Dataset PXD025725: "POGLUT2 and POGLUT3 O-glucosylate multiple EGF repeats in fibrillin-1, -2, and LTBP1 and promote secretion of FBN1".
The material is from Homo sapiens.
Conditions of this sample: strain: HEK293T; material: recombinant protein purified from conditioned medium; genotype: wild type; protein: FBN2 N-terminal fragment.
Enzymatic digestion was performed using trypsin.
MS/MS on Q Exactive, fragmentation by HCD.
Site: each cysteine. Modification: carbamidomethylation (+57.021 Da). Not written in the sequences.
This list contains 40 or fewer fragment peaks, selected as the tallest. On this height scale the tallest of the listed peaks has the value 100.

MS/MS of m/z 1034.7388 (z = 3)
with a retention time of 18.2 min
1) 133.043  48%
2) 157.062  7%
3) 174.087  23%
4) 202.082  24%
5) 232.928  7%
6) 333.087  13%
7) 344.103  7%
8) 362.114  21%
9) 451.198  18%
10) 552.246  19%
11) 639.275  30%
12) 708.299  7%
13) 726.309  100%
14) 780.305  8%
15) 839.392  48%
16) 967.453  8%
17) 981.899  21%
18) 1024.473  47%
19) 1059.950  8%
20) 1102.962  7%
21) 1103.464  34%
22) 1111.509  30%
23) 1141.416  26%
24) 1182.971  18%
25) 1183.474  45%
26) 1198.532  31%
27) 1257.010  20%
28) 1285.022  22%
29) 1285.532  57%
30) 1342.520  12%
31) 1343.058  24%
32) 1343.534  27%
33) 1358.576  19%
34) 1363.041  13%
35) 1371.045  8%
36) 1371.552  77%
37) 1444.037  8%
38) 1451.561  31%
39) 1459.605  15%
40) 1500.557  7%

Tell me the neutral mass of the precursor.
Neutral mass: 3101.195 Da; formula: (m/z − 1.00728) × 3.

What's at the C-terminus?
Lysine, written K.

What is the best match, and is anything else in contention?
NSCGDGFCSRPNMCTCSSGQISSTCGSK
Confidence: 99%

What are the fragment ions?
[(133.043, "C(cam) immonium"), (174.087, "a(2)"), (202.082, "b(2)"), (333.087, "internal CGD"), (344.103, "b(3)-H2O"), (362.114, "b(3)"), (451.198, "y(4)"), (552.246, "y(5)"), (639.275, "y(6)"), (708.299, "y(7)-H2O"), (726.309, "y(7)"), (839.392, "y(8)"), (967.453, "y(9)"), (1024.473, "y(10)"), (1102.962, "y(20)(2+)"), (1111.509, "y(11)"), (1141.416, "b(10)"), (1182.971, "y(21)(2+)"), (1183.474, "y(21)(2+) 13C"), (1198.532, "y(12)"), (1285.022, "y(23)(2+)"), (1285.532, "y(23)(2+) 13C"), (1342.520, "y(24)(2+)"), (1358.576, "y(13)"), (1371.045, "y(25)(2+)"), (1459.605, "y(14)")]

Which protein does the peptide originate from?
Fibrillin-2 (FBN2, P35556), residues 117 to 144.

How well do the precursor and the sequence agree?
A theoretical m/z of 1034.7347 puts the error at +3.9 ppm.

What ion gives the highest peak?
m/z: 726.309 | Ion: y(7) | Description: the last 7 residues (SSTCGSK), charge 1+